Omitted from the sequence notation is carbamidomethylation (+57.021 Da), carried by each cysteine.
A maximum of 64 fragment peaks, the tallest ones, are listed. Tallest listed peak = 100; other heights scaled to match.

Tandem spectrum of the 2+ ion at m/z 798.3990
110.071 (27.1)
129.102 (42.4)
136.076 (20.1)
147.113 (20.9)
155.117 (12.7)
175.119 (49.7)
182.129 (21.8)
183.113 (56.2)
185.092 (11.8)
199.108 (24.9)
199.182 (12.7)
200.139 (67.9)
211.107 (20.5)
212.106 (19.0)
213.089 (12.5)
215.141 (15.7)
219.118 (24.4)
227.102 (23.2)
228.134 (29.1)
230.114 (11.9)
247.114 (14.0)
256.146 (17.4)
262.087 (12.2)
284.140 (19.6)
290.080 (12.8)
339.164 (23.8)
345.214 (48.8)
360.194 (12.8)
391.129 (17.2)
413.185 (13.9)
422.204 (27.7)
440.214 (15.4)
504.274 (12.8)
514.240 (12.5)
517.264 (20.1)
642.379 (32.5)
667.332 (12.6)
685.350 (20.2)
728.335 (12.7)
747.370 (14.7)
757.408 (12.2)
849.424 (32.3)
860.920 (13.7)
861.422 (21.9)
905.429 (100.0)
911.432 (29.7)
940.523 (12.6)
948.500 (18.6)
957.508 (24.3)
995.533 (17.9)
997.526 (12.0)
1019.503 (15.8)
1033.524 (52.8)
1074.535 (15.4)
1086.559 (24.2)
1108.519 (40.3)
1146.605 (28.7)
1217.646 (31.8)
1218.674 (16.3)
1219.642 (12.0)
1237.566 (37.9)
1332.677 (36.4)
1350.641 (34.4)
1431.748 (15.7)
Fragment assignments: 147.113 (y1) | 345.214 (y3) | 642.379 (y6) | 757.408 (y7) | 957.508 (y9) | 1086.559 (y10) | 685.350 (y12 2+) | 227.102 (b2) | 129.102 (y1-H2O) | 199.108 (a2)
Proposed peptides:
1. PEPWETVDPTVPTK (85%)
PTMs: none
Monoisotopic mass: 1594.7879 Da
Precursor mass error: -2.8 ppm
Matched intensity: 18%
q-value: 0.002
Protein match: Chromosome 10 C15orf48 homolog (C10H15orf48, A5PK67)
Residues: 48-61
Species: Bos taurus
Measured neutral mass: 1594.783 Da
Order not fixed by the main ion series: P1-E2, P3-W4, T6-V7, P9-V11, P12-T13

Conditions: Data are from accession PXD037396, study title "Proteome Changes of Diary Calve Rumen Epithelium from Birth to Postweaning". Sample from Bos taurus. Proteins were cut into peptides with trypsin. These are HCD spectra acquired on Q Exactive HF.